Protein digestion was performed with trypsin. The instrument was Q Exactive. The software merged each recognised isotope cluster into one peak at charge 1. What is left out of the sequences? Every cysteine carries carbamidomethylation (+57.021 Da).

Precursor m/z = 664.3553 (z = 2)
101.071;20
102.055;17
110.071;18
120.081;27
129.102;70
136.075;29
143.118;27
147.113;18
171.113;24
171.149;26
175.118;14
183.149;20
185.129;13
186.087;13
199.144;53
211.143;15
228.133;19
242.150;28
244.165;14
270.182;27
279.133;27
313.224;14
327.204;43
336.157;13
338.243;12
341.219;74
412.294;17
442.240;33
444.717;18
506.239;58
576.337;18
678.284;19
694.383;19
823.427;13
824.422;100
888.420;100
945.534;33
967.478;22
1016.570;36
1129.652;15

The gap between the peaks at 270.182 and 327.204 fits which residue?
Spacing 57.022 -> glycine (G), residue mass 57.021.

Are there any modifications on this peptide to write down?
Yes, modified as follows: oxidation on M12.

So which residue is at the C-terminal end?
Arginine, symbol R.

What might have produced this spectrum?
- AVVGLPLGDPSM(+15.99)R | 0.99

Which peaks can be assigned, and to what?
175.118 y1 | 506.239 y4 | 678.284 y6 | 888.420 y8 | 444.717 y8++ | 171.113 b2 | 270.182 b3 | 327.204 b4 | 442.240 y4-CH4SO | 824.422 y8-CH4SO | 143.118 a2